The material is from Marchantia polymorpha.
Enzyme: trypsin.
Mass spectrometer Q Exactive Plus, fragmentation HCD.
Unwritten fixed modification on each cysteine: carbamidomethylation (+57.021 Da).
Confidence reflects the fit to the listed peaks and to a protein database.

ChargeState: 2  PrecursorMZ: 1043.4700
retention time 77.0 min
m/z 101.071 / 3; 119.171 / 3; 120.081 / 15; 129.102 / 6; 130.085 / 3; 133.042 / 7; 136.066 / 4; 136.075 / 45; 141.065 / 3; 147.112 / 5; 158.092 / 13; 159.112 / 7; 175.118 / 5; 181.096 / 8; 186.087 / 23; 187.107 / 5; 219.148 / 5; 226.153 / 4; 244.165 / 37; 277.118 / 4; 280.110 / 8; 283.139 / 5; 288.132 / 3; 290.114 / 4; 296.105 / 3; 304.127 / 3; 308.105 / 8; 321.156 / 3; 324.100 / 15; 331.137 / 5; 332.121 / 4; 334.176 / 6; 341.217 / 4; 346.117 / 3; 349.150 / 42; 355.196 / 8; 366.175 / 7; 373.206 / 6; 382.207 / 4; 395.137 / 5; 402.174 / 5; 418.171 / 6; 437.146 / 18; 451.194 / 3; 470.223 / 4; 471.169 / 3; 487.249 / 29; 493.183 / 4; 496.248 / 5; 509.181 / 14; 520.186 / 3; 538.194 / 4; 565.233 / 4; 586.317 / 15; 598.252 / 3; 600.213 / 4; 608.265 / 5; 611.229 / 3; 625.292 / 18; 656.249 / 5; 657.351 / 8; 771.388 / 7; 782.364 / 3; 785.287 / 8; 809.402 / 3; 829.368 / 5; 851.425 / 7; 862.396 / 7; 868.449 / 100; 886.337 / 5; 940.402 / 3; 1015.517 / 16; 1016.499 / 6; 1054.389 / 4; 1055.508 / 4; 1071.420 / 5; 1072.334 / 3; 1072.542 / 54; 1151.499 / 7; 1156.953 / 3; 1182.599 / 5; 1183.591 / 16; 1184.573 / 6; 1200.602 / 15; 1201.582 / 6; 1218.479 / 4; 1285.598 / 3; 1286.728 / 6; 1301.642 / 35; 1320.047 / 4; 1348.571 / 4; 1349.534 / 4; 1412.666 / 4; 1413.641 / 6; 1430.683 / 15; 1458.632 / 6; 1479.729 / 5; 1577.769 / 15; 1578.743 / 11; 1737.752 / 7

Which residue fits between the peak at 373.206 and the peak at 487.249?
The two peaks differ by 114.043; this matches asparagine (N), residue mass 114.043.

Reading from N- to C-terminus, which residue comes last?
The residue is lysine (K).

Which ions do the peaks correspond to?
immonium Q: 101.071
immonium F: 120.081
y1-H2O: 129.102
y1-NH3: 130.085
immonium C(cam): 133.042
immonium Y: 136.075
y1: 147.112
a2: 158.092
b2: 186.087
y2-H2O: 226.153
y2: 244.165
int FE: 277.118
int CF-CO: 280.110
int PNA: 283.139
int YC-CO: 296.105
int CF: 308.105
a3: 321.156
int YC: 324.100
b3-H2O: 331.137
b3-NH3: 332.121
b3: 349.150
y3-H2O: 355.196
y3: 373.206
int PNAV: 382.207
int AYC: 395.137
int CFE: 437.146
y4-NH3: 470.223
int YCF: 471.169
y4: 487.249
int PNAVN: 496.248
b4: 509.181
int CFET: 538.194
y5: 586.317
int YCFE: 600.213
int PNAVNE: 625.292
b5: 656.249
y6: 657.351
y7: 771.388
b6: 785.287
y8-NH3: 851.425
y8: 868.449
b7: 886.337
y9: 1015.517
b9-NH3: 1054.389
y10-NH3: 1055.508
b9: 1071.420
y10: 1072.542
y11-H2O: 1182.599
y11: 1200.602
b10: 1218.479
y12: 1301.642
y13-H2O: 1412.666
y13: 1430.683
y14: 1577.769

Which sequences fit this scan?
  NAYCFETQGFPNAVNEPK	secure

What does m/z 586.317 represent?
The peak at m/z 586.317 is assigned to y5, which represents the last 5 residues (VNEPK), charge 1+.